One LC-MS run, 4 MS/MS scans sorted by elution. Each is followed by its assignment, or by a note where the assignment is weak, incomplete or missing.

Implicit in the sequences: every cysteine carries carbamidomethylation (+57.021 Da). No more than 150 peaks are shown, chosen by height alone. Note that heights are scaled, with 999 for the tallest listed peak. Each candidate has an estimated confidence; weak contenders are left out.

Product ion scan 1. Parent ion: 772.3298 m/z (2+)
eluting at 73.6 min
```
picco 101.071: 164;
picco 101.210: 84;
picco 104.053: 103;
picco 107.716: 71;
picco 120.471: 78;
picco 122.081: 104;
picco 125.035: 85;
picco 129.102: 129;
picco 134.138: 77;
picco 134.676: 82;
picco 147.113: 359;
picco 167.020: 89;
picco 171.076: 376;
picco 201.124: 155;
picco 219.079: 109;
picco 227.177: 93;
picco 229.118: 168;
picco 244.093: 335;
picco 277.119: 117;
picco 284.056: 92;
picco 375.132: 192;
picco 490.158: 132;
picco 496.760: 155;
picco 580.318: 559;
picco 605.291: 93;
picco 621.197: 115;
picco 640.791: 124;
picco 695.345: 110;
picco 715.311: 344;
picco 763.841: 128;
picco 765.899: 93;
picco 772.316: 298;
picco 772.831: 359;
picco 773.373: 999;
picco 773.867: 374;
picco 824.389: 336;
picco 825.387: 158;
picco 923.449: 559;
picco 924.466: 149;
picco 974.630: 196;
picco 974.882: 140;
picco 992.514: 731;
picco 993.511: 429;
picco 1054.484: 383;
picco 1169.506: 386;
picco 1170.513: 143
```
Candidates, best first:
  N(deam)MQDMVEDYRNK [moderate, 65%]
  NMQ(deam)DMVEDYRNK [very low, 30%]
The doubt is over which residue is modified.
Peak labels for the leading candidate: 147.113 y1, 580.318 y4, 695.345 y5, 824.389 y6, 923.449 y7, 1054.484 y8, 1169.506 y9, 375.132 b3, 490.158 b4, 621.197 b5, 129.102 y1-H2O, 219.079 a2, 201.124 internal VE-CO, 229.118 internal VE, 244.093 internal QD, 101.071 Q immonium, 104.053 M immonium, 825.387 y6 iso1, 1170.513 y9 iso1

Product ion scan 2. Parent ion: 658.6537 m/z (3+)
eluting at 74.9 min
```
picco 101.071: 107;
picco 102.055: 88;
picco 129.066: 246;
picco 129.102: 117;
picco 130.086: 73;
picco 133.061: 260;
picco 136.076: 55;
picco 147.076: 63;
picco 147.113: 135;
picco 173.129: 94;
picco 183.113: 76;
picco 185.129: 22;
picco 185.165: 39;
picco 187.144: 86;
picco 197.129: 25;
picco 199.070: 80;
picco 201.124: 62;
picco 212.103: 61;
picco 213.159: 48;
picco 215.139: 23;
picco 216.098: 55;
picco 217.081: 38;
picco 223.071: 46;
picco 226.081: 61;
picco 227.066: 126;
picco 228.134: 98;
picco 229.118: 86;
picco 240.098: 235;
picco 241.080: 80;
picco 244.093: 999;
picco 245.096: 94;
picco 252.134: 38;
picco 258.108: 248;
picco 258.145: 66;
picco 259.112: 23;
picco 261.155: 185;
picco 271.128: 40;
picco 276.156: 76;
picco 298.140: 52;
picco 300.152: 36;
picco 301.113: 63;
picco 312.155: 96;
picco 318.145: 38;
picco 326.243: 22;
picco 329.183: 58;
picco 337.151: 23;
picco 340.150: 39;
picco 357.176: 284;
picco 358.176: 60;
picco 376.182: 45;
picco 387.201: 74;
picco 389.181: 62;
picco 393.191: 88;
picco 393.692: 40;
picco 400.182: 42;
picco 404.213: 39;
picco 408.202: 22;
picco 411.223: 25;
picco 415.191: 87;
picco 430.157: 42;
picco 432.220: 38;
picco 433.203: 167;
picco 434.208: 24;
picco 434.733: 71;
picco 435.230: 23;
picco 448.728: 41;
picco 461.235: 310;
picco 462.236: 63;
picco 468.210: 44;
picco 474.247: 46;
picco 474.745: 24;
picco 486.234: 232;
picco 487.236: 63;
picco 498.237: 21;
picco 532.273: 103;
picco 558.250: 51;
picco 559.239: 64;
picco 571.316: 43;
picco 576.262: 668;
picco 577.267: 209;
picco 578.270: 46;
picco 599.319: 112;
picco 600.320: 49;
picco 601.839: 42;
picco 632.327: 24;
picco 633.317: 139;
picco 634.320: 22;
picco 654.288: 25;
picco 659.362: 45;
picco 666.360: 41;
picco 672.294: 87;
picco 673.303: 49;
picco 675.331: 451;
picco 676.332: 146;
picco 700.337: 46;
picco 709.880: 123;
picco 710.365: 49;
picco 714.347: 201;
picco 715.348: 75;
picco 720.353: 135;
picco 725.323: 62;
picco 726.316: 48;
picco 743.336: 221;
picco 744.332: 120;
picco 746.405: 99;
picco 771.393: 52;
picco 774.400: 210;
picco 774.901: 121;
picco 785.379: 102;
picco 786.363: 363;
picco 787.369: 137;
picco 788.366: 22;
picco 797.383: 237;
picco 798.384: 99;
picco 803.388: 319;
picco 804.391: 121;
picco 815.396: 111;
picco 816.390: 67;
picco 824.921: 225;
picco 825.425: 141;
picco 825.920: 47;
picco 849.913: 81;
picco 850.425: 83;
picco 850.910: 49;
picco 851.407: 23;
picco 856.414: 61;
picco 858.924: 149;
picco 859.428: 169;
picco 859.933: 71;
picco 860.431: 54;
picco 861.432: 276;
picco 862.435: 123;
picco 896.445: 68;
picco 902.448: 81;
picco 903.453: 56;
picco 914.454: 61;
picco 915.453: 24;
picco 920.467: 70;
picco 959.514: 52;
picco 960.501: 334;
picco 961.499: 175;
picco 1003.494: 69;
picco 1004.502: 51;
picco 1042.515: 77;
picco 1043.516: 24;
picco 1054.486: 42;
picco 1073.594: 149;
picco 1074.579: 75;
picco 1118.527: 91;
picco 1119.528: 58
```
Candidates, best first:
  EQPPGYAIDTVQVN(deam)GQEK [very high, 99%]
Peak labels: 147.113 y1, 276.156 y2, 404.213 y3, 461.235 y4, 576.262 y5, 675.331 y6, 803.388 y7, 902.448 y8, 1118.527 y10, 858.924 y16++, 258.108 b2, 672.294 b6, 743.336 b7, 856.414 b8, 129.102 y1-H2O, 130.086 y1-NH3, 258.145 y2-H2O, 558.250 y5-H2O, 559.239 y5-NH3, 785.379 y7-H2O, 786.363 y7-NH3, 393.191 y7-H2O++, 849.913 y16-H2O++, 240.098 b2-H2O, 241.080 b2-NH3, 337.151 b3-H2O, 654.288 b6-H2O, 725.323 b7-H2O, 1054.486 b10-H2O, 102.055 a1, 252.134 internal PPG, 300.152 internal AID, 301.113 internal N(deam)GQ, 318.145 internal PGY, 329.183 internal TVQ, 389.181 internal PGYA, 400.182 internal QVN(deam)G, 430.157 internal N(deam)GQE, 486.234 internal PPGYA, 599.319 internal PPGYAI, 101.071 Q immonium, 136.076 Y immonium, 259.112 b2 iso1, 393.692 y7-H2O++ iso1, 462.236 y4 iso1, 487.236 internal PPGYA iso1, 577.267 y5 iso1, 578.270 y5 iso2, 600.320 internal PPGYAI iso1, 673.303 b6 iso1, 676.332 y6 iso1, 744.332 b7 iso1, 787.369 y7-NH3 iso1, 788.366 y7-NH3 iso2, 804.391 y7 iso1, 859.428 y16++ iso1, 859.933 y16++ iso2, 860.431 y16++ iso3, 903.453 y8 iso1, 1119.528 y10 iso1

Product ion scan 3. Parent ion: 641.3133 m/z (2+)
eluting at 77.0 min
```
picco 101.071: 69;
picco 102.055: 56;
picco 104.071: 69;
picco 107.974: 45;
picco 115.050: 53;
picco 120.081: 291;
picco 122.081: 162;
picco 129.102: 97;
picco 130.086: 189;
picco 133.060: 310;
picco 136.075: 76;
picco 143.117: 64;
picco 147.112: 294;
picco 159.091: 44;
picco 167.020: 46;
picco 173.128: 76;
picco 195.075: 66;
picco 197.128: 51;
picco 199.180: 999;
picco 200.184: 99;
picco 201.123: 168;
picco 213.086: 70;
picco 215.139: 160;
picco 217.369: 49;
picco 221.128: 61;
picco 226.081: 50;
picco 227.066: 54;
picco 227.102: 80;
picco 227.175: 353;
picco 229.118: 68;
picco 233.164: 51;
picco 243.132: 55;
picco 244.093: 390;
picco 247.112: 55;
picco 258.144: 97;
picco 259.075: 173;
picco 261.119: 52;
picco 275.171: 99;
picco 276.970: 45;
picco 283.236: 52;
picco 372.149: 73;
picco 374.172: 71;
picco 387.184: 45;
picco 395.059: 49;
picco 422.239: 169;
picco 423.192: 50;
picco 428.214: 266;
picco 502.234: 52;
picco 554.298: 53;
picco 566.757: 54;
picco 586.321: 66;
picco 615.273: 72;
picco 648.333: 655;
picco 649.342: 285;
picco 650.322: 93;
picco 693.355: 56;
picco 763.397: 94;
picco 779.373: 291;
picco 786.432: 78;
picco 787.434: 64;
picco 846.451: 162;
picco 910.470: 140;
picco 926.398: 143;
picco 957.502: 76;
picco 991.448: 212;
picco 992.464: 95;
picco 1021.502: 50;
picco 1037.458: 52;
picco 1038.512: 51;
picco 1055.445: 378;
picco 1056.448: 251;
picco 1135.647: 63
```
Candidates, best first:
  IIEM(ox)MPEFQK [very high, 98%]
Peak labels: 147.112 y1, 275.171 y2, 422.239 y3, 648.333 y5, 779.373 y6, 1055.445 y8, 227.175 b2, 129.102 y1-H2O, 130.086 y1-NH3, 258.144 y2-NH3, 991.448 y8-CH4SO, 199.180 a2, 215.139 internal IE-CO, 227.102 internal PE, 243.132 internal IE, 374.172 internal PEF, 101.071 Q immonium, 102.055 E immonium, 120.081 F immonium, 200.184 a2 iso1, 649.342 y5 iso1, 1056.448 y8 iso1

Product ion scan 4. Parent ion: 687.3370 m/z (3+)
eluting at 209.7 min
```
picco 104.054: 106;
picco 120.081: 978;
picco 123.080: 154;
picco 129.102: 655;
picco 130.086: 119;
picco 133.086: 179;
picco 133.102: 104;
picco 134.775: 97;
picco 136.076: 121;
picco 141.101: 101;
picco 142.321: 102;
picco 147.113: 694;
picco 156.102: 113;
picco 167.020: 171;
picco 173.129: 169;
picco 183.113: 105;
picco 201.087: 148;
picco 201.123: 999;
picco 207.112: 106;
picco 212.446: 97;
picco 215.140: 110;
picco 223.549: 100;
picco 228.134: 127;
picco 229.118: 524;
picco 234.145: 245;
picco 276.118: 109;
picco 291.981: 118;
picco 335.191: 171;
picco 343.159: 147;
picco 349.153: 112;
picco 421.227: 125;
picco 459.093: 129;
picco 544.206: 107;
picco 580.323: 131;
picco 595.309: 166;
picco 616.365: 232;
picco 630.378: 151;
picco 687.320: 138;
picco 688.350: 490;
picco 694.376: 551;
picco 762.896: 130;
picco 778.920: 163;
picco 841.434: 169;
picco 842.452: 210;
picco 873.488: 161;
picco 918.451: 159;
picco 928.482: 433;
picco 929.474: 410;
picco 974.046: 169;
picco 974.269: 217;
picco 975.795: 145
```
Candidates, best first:
  DLNETMLDSLSFVM(ox)LTSK [very high, 99%]
Peak labels: 147.113 y1, 234.145 y2, 335.191 y3, 595.309 y5, 694.376 y6, 841.434 y7, 421.227 y7++, 928.482 y8, 229.118 b2, 343.159 b3, 129.102 y1-H2O, 130.086 y1-NH3, 630.378 y6-CH4SO, 201.123 a2, 215.140 internal LT, 228.134 internal LN, 104.054 M immonium, 120.081 F immonium

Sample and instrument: Derived from Homo sapiens. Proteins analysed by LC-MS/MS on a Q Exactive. Conditions of this sample: method: Q Exactive, LC-MS/MS. Enzyme: trypsin. Acquired with HCD fragmentation.